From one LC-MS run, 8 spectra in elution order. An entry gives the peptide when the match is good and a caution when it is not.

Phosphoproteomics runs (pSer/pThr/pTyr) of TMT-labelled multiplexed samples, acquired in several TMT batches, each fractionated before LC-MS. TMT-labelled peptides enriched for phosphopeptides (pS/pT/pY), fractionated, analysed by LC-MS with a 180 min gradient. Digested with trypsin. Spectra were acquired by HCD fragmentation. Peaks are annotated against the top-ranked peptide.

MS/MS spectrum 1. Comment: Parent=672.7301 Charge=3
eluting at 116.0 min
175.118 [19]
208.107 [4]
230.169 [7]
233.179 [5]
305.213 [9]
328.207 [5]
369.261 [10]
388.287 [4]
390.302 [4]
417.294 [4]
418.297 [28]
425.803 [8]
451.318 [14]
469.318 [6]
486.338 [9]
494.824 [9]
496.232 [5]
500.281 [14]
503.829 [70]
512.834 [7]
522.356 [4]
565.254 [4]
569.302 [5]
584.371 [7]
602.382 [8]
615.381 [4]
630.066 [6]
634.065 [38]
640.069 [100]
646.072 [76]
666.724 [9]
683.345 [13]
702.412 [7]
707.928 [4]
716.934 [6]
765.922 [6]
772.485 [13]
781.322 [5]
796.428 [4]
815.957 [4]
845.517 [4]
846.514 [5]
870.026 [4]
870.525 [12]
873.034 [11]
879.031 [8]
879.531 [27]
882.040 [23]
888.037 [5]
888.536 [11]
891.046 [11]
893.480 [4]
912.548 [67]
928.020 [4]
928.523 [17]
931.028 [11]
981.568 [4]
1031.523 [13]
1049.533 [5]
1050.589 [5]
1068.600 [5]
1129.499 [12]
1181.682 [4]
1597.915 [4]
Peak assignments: y1+ at 175.118, y4+ at 486.338, y5+ at 615.381, y6+ at 702.412, y8+ at 912.548, b1++ at 369.261, b2++ at 425.803, b3++ at 469.318, b8++ at 765.922, y9-H3PO4+ at 981.568, y10-H3PO4+ at 1068.600, y11-H3PO4+ at 1181.682, b4-H3PO4++ at 503.829, b8-H3PO4++ at 716.934, p-H3PO4+++ at 640.069, p-H2O+++ at 666.724, whole tag at 305.213
Best hit: (+304.21)-K(+304.21)LSS(+79.97)PLSEVIVR - 99%

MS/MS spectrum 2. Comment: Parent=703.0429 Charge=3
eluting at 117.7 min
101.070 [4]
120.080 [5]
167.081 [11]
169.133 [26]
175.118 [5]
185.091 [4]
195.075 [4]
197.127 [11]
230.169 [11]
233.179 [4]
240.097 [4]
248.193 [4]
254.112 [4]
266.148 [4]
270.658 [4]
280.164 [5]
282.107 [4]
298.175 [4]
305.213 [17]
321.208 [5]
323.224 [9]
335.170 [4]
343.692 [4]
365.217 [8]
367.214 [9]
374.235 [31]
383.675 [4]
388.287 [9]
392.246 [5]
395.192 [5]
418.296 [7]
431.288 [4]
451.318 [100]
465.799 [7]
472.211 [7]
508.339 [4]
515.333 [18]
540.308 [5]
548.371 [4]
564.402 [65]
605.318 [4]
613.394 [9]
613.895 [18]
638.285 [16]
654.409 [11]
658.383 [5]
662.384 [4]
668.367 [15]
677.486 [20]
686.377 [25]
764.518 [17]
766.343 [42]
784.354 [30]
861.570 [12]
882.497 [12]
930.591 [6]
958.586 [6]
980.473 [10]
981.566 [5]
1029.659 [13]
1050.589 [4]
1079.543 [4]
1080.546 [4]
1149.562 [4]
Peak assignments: y1+ at 451.318, y2+ at 564.402, y3+ at 677.486, y4+ at 764.518, y5+ at 861.570, y5++ at 431.288, y9++ at 662.384, b1+ at 472.211, b4+ at 784.354, b6+ at 980.473, b7+ at 1079.543, y6-H3PO4+ at 930.591, y6-H3PO4++ at 465.799, y7-H3PO4+ at 1029.659, y7-H3PO4++ at 515.333, y9-H3PO4++ at 613.394, b3-H2O+ at 638.285, b4-H3PO4+ at 686.377, b4-H2O+ at 766.343, b6-H3PO4+ at 882.497, b7-H3PO4+ at 981.566, PS-H2O internal at 167.081, PV-CO internal at 169.133, PS internal at 185.091, PV internal at 197.127, PSL-H2O internal at 280.164, PSL internal at 298.175, Imm-Q at 101.070, whole tag at 305.213, b7+ 13C at 1080.546
Best hit: (+304.21)-S(+79.97)PSQPVVS(+79.97)PSLIK(+304.21) - 98%

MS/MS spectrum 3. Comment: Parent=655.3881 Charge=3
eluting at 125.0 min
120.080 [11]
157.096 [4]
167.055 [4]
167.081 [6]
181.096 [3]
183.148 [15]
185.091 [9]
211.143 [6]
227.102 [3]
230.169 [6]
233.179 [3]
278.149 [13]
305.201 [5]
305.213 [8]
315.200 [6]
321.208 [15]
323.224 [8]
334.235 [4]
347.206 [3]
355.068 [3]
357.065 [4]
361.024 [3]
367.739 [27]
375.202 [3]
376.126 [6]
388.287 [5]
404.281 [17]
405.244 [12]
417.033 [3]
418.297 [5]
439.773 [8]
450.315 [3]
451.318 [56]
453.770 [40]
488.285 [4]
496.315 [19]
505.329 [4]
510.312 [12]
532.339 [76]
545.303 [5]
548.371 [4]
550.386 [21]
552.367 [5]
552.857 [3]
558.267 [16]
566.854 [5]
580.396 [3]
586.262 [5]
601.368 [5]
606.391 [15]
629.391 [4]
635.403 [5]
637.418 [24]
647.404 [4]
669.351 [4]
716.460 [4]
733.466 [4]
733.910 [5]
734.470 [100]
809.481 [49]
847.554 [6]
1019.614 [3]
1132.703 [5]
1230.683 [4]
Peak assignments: y1+ at 451.318, y2+ at 550.386, y3+ at 637.418, y4+ at 734.470, y4++ at 367.739, y5+ at 847.554, b1+ at 404.281, b2+ at 532.339, b3+ at 629.391, b8+ at 1230.683, y4-H2O+ at 716.460, b5-H3PO4+ at 809.481, b7-H3PO4+ at 1019.614, b8-H3PO4+ at 1132.703, PS-CO internal at 157.096, PS-H2O internal at 167.081, PL-CO internal at 183.148, PS internal at 185.091, PL internal at 211.143, PPT(+79.97) internal at 376.126, PPT(+79.97)PL internal at 586.262, whole tag at 305.213
Best hit: (+304.21)-VQPPT(+79.97)PLLPSVK(+304.21) - 98%

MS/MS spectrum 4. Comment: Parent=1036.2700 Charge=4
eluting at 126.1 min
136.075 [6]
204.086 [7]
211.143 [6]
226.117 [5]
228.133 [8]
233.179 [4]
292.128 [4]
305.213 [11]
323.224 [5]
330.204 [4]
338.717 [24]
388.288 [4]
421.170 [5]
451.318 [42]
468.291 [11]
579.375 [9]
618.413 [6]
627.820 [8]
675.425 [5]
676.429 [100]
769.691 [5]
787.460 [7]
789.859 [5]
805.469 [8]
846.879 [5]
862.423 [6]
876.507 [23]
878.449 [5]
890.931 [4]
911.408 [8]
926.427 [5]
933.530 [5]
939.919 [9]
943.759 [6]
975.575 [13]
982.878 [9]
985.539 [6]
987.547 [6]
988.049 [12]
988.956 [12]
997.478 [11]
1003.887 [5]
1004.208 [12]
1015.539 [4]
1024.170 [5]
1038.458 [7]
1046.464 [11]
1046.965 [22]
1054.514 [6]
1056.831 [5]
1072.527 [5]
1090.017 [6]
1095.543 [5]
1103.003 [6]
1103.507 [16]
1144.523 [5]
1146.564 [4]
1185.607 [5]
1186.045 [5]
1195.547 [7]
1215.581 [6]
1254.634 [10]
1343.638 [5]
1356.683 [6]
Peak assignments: y1+ at 451.318, y2+ at 579.375, y3+ at 676.429, y3++ at 338.717, y4+ at 805.469, y5+ at 876.507, y6+ at 975.575, b5+ at 878.449, b7+ at 1072.527, b8+ at 1185.607, b11++ at 789.859, b12++ at 846.879, b15++ at 988.956, b16++ at 1046.464, b17++ at 1103.003, y3-NH3++ at 330.204, y4-H2O+ at 787.460, b7-H2O+ at 1054.514, b9-H3PO4+ at 1254.634, b9-H3PO4++ at 627.820, b16-H3PO4++ at 997.478, b18-H2O++ at 1144.523, b19-NH3++ at 1195.547, PQ internal at 226.117, LN internal at 228.133, YQ internal at 292.128, YQE internal at 421.170, Imm-Y at 136.075, whole tag at 305.213, b16++ 13C at 1046.965, b17++ 13C at 1103.507
Best hit: (+304.21)-TTQENGHIS(+79.97)PENQGVDITTYQELNLVAEPQK(+304.21) - 98%

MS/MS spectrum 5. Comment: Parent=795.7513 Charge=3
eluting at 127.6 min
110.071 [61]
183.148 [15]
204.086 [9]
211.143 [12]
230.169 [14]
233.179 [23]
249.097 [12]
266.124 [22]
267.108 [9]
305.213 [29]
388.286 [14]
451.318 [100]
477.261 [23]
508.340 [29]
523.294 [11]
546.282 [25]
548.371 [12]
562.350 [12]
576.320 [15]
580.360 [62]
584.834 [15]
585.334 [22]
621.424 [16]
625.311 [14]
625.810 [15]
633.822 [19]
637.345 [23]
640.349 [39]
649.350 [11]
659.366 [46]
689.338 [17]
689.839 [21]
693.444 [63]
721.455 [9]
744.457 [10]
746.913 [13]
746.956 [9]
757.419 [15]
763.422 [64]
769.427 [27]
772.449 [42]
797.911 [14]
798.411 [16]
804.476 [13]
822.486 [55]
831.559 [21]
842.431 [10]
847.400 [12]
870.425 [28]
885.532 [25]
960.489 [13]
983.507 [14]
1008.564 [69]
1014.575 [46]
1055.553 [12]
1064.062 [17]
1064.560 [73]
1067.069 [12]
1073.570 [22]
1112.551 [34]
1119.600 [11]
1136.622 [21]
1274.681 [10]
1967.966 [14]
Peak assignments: y1+ at 451.318, y2+ at 580.360, y3+ at 693.444, y4+ at 822.486, y5+ at 1008.564, y6+ at 1136.622, y7++ at 637.345, b2+ at 477.261, b5+ at 870.425, b6+ at 983.507, b7+ at 1112.551, b8++ at 625.311, b9++ at 689.338, y2-H2O+ at 562.350, y4-H2O+ at 804.476, y6-NH3+ at 1119.600, b3-H3PO4+ at 546.282, b4-H3PO4+ at 659.366, b5-H3PO4+ at 772.449, b6-H3PO4+ at 885.532, b7-H3PO4+ at 1014.575, b8-H3PO4++ at 576.320, b9-H3PO4++ at 640.349, b11-H3PO4++ at 797.911, a5+ at 842.431, EH-H2O internal at 249.097, HQ internal at 266.124, EH internal at 267.108, Imm-H at 110.071, whole tag at 305.213, b8++ 13C at 625.810, b9++ 13C at 689.839, b11-H3PO4++ 13C at 798.411
Best hit: (+304.21)-GDS(+79.97)LILEHQWELEK(+304.21) - 98%

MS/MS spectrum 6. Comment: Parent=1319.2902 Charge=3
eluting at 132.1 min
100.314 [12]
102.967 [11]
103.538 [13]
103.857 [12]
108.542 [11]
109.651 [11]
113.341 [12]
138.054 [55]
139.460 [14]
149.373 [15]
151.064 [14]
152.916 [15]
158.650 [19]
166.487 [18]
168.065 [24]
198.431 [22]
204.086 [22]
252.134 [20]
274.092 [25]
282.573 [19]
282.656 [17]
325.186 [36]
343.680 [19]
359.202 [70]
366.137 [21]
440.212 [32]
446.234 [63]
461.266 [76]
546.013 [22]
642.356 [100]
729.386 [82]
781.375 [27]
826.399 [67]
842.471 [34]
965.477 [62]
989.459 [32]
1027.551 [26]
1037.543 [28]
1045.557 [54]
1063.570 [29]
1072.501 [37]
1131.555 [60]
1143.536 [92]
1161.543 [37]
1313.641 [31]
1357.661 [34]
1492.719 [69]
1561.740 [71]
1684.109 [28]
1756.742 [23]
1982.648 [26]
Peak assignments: y3+ at 359.202, y4+ at 446.234, y6+ at 642.356, y7+ at 729.386, y8+ at 842.471, y11+ at 1131.555, y14+ at 1492.719, b5+ at 826.399, b6+ at 989.459, b8+ at 1161.543, b10+ at 1357.661, y15-H3PO4+ at 1561.740, y15-H3PO4++ at 781.375, y19-H3PO4++ at 965.477, b2-H3PO4+ at 461.266, b7-H2O+ at 1072.501, b8-H3PO4+ at 1063.570, b8-H2O+ at 1143.536, PVQ internal at 325.186, PVQD internal at 440.212
Best hit: (+304.21)-SS(+79.97)PGLYTAPVQDSLQPTAVS(+79.97)PTYSSDISPVSPSR - 80% / (+304.21)-S(+79.97)SPGLYTAPVQDSLQPTAVS(+79.97)PTYSSDISPVSPSR - 10%

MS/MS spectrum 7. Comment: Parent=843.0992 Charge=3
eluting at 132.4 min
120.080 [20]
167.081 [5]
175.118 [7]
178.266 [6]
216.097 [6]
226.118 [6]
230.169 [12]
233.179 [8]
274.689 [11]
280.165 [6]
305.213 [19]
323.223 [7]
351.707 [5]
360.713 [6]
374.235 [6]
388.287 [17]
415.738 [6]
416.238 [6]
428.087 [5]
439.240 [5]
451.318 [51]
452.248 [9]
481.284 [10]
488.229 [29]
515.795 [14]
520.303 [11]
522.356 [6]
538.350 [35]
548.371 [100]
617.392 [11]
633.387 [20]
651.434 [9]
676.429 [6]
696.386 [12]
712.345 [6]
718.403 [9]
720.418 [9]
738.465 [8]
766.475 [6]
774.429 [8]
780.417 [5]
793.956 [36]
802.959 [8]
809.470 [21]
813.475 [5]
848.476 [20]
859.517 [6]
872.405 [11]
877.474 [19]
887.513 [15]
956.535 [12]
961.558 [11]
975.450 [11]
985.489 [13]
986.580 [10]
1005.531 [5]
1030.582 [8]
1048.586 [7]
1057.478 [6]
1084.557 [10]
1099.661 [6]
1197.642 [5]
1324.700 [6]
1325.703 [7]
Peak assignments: y1+ at 451.318, y2+ at 538.350, y3+ at 651.434, y4+ at 738.465, b5+ at 872.405, b6+ at 985.489, b7+ at 1084.557, b8+ at 1197.642, b5-H3PO4+ at 774.429, b6-H3PO4+ at 887.513, b7-H3PO4+ at 986.580, b8-H3PO4+ at 1099.661, whole tag at 305.213
Best hit: (+304.21)-S(+79.97)LTEGLVLDTM(+15.99)NDSLSK(+304.21) - 50% / (+304.21)-SLT(+79.97)EGLVLDTM(+15.99)NDSLSK(+304.21) - 45%

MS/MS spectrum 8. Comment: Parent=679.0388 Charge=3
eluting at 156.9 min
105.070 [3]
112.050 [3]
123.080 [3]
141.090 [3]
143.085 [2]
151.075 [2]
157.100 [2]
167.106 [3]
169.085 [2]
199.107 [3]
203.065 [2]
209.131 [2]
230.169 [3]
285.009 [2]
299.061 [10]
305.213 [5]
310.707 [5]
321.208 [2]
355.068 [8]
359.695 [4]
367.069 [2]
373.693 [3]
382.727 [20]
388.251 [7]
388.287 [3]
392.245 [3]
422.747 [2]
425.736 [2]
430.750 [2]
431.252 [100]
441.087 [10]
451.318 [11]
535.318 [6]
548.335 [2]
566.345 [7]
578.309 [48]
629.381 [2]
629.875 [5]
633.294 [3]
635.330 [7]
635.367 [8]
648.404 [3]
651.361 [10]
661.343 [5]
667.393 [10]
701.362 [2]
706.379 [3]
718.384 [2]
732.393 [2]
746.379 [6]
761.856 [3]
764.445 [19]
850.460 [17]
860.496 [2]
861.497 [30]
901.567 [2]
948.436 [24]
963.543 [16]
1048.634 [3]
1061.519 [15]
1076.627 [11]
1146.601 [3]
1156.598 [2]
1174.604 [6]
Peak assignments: y1+ at 451.318, y2+ at 566.345, y3+ at 667.393, y4+ at 764.445, y4++ at 382.727, y5+ at 861.497, y5++ at 431.252, b2+ at 633.294, b3+ at 746.379, b5+ at 948.436, b6+ at 1061.519, b7+ at 1174.604, y2-H2O+ at 548.335, b2-H3PO4+ at 535.318, b3-H3PO4+ at 648.404, b5-H3PO4+ at 850.460, b6-H3PO4+ at 963.543, b7-H3PO4+ at 1076.627, b7-H2O+ at 1156.598, a3+ at 718.384, PT internal at 199.107, SD internal at 203.065, whole tag at 305.213
Best hit: (+304.21)-T(+79.97)FISDLLPPTDK(+304.21) - 99%